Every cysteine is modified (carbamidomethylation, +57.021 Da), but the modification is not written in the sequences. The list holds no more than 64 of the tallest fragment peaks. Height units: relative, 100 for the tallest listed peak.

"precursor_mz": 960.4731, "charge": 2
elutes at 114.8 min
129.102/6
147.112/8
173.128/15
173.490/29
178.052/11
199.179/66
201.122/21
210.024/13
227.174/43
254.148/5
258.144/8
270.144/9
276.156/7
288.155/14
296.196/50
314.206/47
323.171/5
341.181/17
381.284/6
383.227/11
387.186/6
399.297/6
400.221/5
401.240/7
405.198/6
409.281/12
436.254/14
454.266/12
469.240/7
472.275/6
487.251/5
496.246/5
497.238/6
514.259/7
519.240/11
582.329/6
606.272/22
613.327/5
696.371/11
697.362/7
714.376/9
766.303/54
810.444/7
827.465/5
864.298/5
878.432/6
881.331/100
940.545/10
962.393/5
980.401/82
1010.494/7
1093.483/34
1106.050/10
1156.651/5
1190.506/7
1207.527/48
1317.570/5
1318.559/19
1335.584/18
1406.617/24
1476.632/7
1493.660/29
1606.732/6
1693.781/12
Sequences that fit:
1. LISLSAQNLVDCSNEEK [99%]
Formula: C79H134N22O31S | Calculated monoisotopic mass: 1918.9306 Da | Precursor mass error: +0.5 ppm | Share of listed intensity explained: 79% | Cleavages seen: 15 of 16 | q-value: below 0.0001 | Protein: Cathepsin S (Ctss, O70370) | Location: 167-183 | Neutral mass: 1918.932 Da | Order taken from the database: none
Marked peaks:
147.112	y1+
276.156	y2+
405.198	y3+
519.240	y4+
606.272	y5+
766.303	y6+
881.331	y7+
980.401	y8+
1093.483	y9+
1207.527	y10+
1335.584	y11+
1406.617	y12+
1493.660	y13+
1606.732	y14+
1693.781	y15+
227.174	b2+
314.206	b3+
827.465	b8+
940.545	b9+
129.102	y1-H2O+
258.144	y2-H2O+
387.186	y3-H2O+
864.298	y7-NH3+
962.393	y8-H2O+
1190.506	y10-NH3+
1317.570	y11-H2O+
1318.559	y11-NH3+
1476.632	y13-NH3+
296.196	b3-H2O+
409.281	b4-H2O+
810.444	b8-NH3+
199.179	a2+
173.128	internal-IS-CO
201.122	internal-IS
270.144	internal-SLS-H2O
288.155	internal-SLS
400.221	internal-LSAQ
401.240	internal-ISLS

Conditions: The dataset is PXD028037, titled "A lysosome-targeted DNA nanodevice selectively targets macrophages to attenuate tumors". Sample: Mus musculus. Proteolysis was carried out with trypsin. Setup: Orbitrap Fusion Lumos, HCD.